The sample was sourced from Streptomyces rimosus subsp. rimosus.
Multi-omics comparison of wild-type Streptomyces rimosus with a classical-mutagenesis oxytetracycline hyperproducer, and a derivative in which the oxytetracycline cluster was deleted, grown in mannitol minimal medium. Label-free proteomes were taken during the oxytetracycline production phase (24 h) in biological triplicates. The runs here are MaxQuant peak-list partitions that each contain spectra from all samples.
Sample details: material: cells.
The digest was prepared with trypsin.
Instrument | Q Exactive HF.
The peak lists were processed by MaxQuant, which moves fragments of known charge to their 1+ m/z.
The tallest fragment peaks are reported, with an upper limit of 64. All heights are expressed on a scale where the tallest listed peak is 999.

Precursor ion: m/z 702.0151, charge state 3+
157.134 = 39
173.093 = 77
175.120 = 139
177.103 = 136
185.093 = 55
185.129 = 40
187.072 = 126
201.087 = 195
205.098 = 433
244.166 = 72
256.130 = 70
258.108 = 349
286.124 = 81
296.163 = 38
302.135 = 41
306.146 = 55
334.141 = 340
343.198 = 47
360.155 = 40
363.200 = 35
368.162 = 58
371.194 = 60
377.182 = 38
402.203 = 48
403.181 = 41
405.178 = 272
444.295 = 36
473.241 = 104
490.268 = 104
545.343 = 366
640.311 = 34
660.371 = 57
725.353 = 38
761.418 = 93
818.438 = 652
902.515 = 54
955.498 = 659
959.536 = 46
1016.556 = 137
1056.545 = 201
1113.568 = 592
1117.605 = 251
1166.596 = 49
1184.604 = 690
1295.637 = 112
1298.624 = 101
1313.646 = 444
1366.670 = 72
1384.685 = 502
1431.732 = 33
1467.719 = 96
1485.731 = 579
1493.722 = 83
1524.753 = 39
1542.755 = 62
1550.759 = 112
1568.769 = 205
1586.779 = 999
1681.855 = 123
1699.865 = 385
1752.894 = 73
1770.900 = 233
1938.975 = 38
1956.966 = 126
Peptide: FGEALTTAEAGTHGTDTGIVR 99%
PTMs: none; Error: +0.1 ppm; Intensity explained: 85%; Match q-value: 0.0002; Protein: dTDP-glucose 4,6-dehydratase (strE2, A0ABY3YWX4); Position in protein: 160-180; Taxon: Streptomyces rimosus
Identified fragments:
157.134 = 39 (internal-AL-CO)
173.093 = 77 (internal-TA)
175.120 = 139 (y1)
177.103 = 136 (a2)
185.093 = 55 (?)
185.129 = 40 (internal-AL)
187.072 = 126 (internal-GE)
201.087 = 195 (internal-EA)
205.098 = 433 (b2)
244.166 = 72 (?)
256.130 = 70 (?)
258.108 = 349 (internal-GEA)
286.124 = 81 (?)
296.163 = 38 (?)
302.135 = 41 (internal-TAE)
306.146 = 55 (a3)
334.141 = 340 (b3)
343.198 = 47 (?)
360.155 = 40 (?)
363.200 = 35 (?)
368.162 = 58 (?)
371.194 = 60 (internal-GEAL)
377.182 = 38 (a4)
402.203 = 48 (?)
403.181 = 41 (internal-TTAE)
405.178 = 272 (b4)
444.295 = 36 (y4)
473.241 = 104 (?)
490.268 = 104 (?)
545.343 = 366 (y5)
640.311 = 34 (?)
660.371 = 57 (y6)
725.353 = 38 (?)
761.418 = 93 (y7)
818.438 = 652 (y8)
902.515 = 54 (?)
955.498 = 659 (y9)
959.536 = 46 (?)
1016.556 = 137 (?)
1056.545 = 201 (y10)
1113.568 = 592 (y11)
1117.605 = 251 (?)
1166.596 = 49 (y12-H2O)
1184.604 = 690 (y12)
1295.637 = 112 (y13-H2O)
1298.624 = 101 (?)
1313.646 = 444 (y13)
1366.670 = 72 (y14-H2O)
1384.685 = 502 (y14)
1431.732 = 33 (?)
1467.719 = 96 (y15-H2O)
1485.731 = 579 (y15)
1493.722 = 83 (?)
1524.753 = 39 (?)
1542.755 = 62 (?)
1550.759 = 112 (?)
1568.769 = 205 (y16-H2O)
1586.779 = 999 (y16)
1681.855 = 123 (y17-H2O)
1699.865 = 385 (y17)
1752.894 = 73 (y18-H2O)
1770.900 = 233 (y18)
1938.975 = 38 (?)
1956.966 = 126 (y20)